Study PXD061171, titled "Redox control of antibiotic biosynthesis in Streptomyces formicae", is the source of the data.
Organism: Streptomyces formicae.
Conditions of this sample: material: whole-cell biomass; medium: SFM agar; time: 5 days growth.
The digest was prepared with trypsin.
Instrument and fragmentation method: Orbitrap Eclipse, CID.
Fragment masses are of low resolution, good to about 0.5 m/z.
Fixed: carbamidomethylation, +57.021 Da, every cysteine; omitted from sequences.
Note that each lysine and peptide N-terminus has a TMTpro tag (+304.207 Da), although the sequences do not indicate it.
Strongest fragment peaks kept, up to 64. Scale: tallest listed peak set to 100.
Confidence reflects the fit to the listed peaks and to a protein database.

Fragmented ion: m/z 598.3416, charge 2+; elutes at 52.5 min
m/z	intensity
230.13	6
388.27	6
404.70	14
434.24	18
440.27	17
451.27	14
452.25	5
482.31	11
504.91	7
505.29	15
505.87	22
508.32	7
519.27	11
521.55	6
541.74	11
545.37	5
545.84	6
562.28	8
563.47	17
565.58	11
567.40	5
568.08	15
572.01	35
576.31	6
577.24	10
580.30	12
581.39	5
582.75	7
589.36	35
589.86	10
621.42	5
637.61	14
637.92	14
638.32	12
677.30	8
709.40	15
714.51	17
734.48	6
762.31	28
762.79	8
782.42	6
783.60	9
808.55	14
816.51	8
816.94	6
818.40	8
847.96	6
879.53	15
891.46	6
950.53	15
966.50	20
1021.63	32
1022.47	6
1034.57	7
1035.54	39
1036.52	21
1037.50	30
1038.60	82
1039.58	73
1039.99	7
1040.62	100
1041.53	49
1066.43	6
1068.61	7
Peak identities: 589.36 -> precursor-H2O^2; 1021.63 -> b7; 762.31 -> y7; 434.24 -> b1; 709.40 -> b3; 950.53 -> b6; 879.53 -> b5; 808.55 -> b4; 562.28 -> b2; 1022.47 -> b7+i; 388.27 -> y4; 545.37 -> b2-NH3
Leading candidate: EQFVAAAR, 90%
Modifications: only the fixed ones
Monoisotopic mass: 1194.6682 Da
Explained intensity: 19%
Backbone bonds with an ion: 7 of 7
Protein match: Anthraniloyl-CoA monooxygenase (KY5_6122, A0A291QH52)
Measured neutral mass: 1194.669 Da